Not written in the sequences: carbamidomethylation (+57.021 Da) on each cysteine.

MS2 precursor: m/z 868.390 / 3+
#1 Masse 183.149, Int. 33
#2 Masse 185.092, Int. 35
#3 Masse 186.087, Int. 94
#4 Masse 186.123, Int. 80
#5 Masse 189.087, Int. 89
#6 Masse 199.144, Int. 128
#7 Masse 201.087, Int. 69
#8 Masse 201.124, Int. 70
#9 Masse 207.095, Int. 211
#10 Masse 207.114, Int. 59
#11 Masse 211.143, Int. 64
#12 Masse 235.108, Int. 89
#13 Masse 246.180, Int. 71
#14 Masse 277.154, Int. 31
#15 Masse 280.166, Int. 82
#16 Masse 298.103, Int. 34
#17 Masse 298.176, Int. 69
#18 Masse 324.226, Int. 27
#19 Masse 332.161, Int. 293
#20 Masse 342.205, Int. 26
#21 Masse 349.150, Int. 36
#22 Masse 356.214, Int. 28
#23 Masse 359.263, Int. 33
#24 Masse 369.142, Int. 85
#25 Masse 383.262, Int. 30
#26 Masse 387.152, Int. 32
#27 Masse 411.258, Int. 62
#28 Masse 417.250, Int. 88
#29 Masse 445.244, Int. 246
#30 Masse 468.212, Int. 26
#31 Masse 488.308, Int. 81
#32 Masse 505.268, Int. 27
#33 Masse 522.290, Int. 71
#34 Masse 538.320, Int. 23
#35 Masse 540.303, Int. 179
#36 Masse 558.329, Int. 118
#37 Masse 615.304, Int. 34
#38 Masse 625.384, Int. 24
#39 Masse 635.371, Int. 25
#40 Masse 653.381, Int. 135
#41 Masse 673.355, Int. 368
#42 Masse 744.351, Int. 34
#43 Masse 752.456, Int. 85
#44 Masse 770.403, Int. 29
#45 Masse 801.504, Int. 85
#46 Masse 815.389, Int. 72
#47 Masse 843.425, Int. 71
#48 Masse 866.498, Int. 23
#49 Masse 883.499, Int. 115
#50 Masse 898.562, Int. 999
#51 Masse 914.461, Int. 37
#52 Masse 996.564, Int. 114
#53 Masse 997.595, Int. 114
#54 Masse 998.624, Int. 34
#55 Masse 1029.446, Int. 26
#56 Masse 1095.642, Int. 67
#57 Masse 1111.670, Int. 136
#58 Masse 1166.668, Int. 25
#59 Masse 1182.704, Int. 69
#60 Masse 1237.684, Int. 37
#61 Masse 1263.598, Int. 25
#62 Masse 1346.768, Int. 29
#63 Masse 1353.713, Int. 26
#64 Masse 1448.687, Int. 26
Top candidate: EADAVDEWLKQYGDQFDWTVTS (60%)
Neutral mass: 2602.148 Da
What each peak is: y(2) = 207.095 | b(2) = 201.087 | b(4) = 387.152 | b(9) = 1029.446 | b(12) = 1448.687 | y(2)-H2O = 189.087 | b(3)-H2O = 298.103 | b(4)-H2O = 369.142 | b(5)-H2O = 468.212 | b(13)-H2O^2 = 744.351

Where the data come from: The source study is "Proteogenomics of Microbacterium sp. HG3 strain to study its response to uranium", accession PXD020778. Sample: Microbacterium sp. Recorded for this sample: strain: HG3. Digestion enzyme: trypsin. Note that the instrument was Q Exactive HF.